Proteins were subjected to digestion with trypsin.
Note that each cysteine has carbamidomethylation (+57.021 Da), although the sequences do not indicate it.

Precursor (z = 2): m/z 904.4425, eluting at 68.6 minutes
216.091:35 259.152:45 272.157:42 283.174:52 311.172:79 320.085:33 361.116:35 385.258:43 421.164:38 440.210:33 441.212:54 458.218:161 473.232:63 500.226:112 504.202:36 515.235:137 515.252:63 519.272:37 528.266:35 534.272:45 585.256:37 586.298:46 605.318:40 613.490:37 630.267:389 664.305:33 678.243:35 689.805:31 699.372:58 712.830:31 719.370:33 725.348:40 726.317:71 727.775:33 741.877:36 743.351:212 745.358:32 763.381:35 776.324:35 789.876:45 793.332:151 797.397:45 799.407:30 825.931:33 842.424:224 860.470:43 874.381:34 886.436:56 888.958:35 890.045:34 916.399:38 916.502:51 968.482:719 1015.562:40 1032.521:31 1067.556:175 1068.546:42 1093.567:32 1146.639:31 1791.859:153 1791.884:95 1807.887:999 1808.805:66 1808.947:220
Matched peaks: no ion series assigned
Best hit: not identified